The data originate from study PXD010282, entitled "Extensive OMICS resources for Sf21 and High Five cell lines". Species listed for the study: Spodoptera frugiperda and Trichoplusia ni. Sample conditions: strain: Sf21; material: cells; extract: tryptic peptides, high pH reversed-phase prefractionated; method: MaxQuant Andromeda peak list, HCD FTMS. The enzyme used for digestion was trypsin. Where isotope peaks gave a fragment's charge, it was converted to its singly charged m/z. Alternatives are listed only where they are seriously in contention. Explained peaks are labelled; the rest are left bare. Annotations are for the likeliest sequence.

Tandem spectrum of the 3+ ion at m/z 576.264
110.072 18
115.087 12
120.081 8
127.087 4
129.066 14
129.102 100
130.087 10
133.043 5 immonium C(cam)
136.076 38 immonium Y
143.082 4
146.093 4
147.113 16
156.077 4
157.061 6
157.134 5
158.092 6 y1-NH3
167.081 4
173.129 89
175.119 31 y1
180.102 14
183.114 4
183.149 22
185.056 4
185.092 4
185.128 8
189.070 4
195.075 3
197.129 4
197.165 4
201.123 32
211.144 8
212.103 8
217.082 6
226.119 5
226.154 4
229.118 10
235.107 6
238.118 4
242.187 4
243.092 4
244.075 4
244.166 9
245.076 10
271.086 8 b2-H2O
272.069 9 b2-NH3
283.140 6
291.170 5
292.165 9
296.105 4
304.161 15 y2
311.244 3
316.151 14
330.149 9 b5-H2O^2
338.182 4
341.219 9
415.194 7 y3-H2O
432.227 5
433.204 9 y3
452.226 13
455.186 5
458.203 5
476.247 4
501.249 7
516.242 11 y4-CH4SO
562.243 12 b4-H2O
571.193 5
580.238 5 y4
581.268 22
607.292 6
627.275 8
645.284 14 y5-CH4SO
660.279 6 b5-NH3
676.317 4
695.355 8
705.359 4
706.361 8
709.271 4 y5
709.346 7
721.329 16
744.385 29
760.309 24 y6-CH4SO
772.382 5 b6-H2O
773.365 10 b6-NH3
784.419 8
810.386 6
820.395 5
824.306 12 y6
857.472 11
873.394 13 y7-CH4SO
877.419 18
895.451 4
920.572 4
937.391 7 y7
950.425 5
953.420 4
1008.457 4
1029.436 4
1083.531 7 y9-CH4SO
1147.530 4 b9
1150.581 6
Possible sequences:
- QC(cam)YKPILDEM(ox)EER (99%)
Mods: carbamidomethylation on C2 and oxidation on M10 | Formula: C72H115N19O26S2 | Bond coverage: 7 of 12 | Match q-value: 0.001